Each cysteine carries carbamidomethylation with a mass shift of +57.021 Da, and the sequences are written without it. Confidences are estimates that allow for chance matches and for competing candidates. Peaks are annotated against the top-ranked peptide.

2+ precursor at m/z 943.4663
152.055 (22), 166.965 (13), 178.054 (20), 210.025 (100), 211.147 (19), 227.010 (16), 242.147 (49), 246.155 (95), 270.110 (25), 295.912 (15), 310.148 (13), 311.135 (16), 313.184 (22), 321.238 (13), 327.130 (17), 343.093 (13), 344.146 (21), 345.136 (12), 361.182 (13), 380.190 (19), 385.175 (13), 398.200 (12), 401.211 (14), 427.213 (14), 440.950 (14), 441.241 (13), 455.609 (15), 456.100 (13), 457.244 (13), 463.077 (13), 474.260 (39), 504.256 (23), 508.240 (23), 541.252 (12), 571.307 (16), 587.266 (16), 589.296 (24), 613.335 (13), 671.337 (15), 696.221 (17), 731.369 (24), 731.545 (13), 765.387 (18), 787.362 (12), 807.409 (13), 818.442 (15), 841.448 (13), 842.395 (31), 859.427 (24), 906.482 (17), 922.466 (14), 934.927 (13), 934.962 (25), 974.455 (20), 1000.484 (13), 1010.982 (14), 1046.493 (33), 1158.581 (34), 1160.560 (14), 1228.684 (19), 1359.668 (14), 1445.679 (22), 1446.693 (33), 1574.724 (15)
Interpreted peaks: 246.155 -> y2; 361.182 -> y3; 474.260 -> y4; 589.296 -> y5; 731.369 -> y7; 859.427 -> y8; 974.455 -> y9; 1158.581 -> y11; 1445.679 -> y14; 787.362 -> y15++; 242.147 -> b2; 313.184 -> b3; 441.241 -> b4; 841.448 -> b8; 457.244 -> y4-NH3; 842.395 -> y8-NH3; 934.962 -> prec-NH3++; 344.146 -> internal DLD; 1446.693 -> y14 13C
Proposed sequence: LQAQSAELADQAADLDAR, probability 0.99
Modifications: none; Elemental formula: C77H128N24O31; Precursor error: +0.2 ppm; Explained intensity: 40%; Bonds covered: 12 of 17; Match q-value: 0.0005; Protein match: Uncharacterized protein (CHLRE_06g261400v5, A0A2K3DMP2); Protein positions: 1704-1721; Precursor neutral mass: 1884.918 Da

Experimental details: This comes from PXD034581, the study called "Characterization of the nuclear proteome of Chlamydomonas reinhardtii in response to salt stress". The analysed material came from Chlamydomonas reinhardtii. The study examines how the green alga Chlamydomonas reinhardtii adapts to moderate salt stress, which raises neutral lipid content without slowing growth. Exponential-phase cultures were given 0.1 M NaCl or plain TAP medium for 24 hours, and the nuclear proteome was compared in three biological replicates per condition. Proteins were digested with trypsin. The mass spectrometer was maXis.